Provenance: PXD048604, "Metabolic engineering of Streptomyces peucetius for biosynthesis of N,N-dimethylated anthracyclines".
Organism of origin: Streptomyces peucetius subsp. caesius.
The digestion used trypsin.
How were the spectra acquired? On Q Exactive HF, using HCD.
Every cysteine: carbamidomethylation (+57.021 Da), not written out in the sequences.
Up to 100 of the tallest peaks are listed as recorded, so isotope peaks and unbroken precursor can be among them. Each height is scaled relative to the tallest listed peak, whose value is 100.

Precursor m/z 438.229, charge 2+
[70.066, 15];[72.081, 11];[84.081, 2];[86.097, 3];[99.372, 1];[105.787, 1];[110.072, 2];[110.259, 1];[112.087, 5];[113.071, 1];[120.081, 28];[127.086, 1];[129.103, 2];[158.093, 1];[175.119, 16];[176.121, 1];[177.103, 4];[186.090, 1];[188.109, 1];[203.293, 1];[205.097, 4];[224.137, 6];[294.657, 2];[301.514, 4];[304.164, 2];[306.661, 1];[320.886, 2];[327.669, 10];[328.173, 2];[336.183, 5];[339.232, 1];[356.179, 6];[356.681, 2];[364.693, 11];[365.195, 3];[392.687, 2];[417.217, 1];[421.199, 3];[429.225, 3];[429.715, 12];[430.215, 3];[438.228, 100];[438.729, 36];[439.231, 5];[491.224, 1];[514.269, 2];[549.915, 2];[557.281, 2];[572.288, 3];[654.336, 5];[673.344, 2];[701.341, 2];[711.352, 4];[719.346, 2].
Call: FGPNRER
Reliability: 0.80
Other candidates: none
Measured neutral mass: 874.443 Da
Fragment matches: 438.23 [parent(2+)]; 438.73 [parent(2+) isotope]; 120.08 [imm(F)]; 175.12 [y1]; 70.07 [imm(P)]; 429.72 [parent-NH3(2+)]; 364.69 [y6(2+)]; 327.67 [y5-NH3(2+)]; 356.18 [y6-NH3(2+)]; 336.18 [y5(2+)]; 112.09 [imm(R-NH3)]; 654.34 [y5-NH3]; 439.23 [parent(2+) 2nd isotope]; 177.10 [a2]; 711.35 [y6-NH3]; 205.10 [b2]; 365.20 [y6(2+) isotope]; 430.22 [parent-NH3(2+) isotope]; 429.23 [parent-H2O(2+)]; 572.29 [b5]; 557.28 [y4-NH3]; 701.34 [b6]; 673.34 [a6]; 356.68 [y6-NH3(2+) isotope]; 328.17 [y5-NH3(2+) isotope]; 304.16 [y2]; 176.12 [y1 isotope]; 158.09 [y1-NH3]